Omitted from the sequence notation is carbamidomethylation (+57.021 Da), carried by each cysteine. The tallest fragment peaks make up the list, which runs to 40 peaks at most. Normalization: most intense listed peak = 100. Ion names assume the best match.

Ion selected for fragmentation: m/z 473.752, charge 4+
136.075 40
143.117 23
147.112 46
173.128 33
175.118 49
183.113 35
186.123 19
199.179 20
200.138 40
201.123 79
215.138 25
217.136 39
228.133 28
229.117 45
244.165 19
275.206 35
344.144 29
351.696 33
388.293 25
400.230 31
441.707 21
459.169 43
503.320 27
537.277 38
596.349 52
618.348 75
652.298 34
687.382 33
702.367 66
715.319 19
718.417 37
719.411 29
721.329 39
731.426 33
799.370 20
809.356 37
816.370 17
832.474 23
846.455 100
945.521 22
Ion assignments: 147.112 -> y1 +K, 275.206 -> y2 +K, 388.293 -> y3 +I, 503.320 -> y4 +D, 618.348 -> y5 +D, 731.426 -> y6 +I, 846.455 -> y7 +D, 945.521 -> y8 +V, 229.117 -> b2 +ID, 201.123 -> a2, 344.144 -> internal DID, 459.169 -> internal DIDD
Interpretation: IDTGKETTTVDIDDIKK
Est. probability: 0.99
Lower-ranked matches: n/a
Molecular formula: C80H138N20O32
Matched intensity: 38%
Bond coverage: 9 of 16
Organism: Mytilus edulis
Stretches of unproven order: I1-D2, T3-T9

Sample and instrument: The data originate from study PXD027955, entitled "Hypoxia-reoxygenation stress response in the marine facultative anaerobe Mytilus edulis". Sample from Mytilus edulis. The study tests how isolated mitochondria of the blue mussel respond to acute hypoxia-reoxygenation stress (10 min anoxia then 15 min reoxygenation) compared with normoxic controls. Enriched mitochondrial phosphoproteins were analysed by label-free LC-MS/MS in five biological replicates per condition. Proteins were subjected to digestion with trypsin. The instrument was Q Exactive.